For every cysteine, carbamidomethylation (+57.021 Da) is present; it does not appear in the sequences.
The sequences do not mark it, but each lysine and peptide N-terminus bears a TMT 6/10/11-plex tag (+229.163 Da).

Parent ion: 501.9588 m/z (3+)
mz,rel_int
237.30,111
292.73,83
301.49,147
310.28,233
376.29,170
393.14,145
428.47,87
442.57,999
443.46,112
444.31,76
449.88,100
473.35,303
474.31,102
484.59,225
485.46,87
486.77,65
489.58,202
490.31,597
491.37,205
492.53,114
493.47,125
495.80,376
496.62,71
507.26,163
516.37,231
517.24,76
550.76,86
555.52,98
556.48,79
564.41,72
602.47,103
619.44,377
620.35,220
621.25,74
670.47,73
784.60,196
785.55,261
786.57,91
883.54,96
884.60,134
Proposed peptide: YINYTFPK
Confidence: 98%
Chemical formula: C68[13C]8H112N12[15N]2O17
Monoisotopic mass: 1502.8539 Da
Precursor error: +0.4 ppm
Source protein: Uncharacterized protein C6orf163 (C6orf163, Q5TEZ5)
Species: Homo sapiens
Residues the ladder does not order: I2-F6
Fragment ions: y2^2 = 237.30, y1 = 376.29, b1 = 393.14, y5^2 or b5^2 = 442.57, y2 = 473.35, y2 iso1 = 474.31, p-H2O^3 = 495.80, b6-H2O^2 = 507.26, b6^2 = 516.37, y3-H2O or b3-H2O = 602.47, y5 or b5 = 884.60

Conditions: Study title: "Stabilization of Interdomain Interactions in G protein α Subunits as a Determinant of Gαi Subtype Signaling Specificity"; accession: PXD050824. The biological source of the sample is Homo sapiens. Digestion of the proteins employed trypsin. Recorded with CID fragmentation (instrument: Orbitrap Fusion). MS2 resolution: low (0.5 m/z tolerance).